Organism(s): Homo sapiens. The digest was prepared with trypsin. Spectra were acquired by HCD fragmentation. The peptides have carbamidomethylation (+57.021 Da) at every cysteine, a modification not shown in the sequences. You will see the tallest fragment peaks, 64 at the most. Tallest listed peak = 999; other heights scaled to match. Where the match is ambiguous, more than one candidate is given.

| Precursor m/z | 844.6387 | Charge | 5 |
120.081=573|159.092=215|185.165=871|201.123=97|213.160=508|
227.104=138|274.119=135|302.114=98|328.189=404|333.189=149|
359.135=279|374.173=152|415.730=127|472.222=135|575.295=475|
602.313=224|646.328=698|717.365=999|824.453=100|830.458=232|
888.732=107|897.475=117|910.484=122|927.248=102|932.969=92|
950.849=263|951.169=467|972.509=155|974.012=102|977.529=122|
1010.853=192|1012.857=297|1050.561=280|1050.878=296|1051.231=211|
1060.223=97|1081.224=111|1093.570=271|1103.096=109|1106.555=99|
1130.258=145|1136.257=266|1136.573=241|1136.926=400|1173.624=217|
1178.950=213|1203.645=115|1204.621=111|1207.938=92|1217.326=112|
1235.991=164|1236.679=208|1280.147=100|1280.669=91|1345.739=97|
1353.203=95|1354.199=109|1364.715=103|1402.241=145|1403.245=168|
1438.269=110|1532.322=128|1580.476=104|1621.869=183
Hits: {"VLDWGLQEQLWPHMEALRPRPSVYIPEFIAANQSAR as its M+1 isotope": 0.75, "VLDWGLQEQ[Deamidated]LWPHMEALRPRPSVYIPEFIAANQSAR": 0.05, "VLDWGLQ[Deamidated]EQLWPHMEALRPRPSVYIPEFIAANQSAR": 0.05}
Protein match: Inositol-3-phosphate synthase 1 (ISYNA1, Q9NPH2)
Peak assignments (first sequence):
imm F	120.081
imm W	159.092
a2	185.165
b2	213.160
internal PE	227.104
internal DW-CO	274.119
internal DW	302.114
b3	328.189
y3	333.189
internal DWG	359.135
internal PEF	374.173
y8^2	415.730
internal LDWG	472.222
y5	575.295
y11^2	602.313
y6	646.328
y7	717.365
y8	830.458
y25^3	950.849
y9	977.529
y26^3	1012.857
y27^3	1050.561
b27^3	1081.224
b18-NH3^2	1093.570
y10	1106.555
b28^3	1130.258
y29^3	1136.257
y30^3	1178.950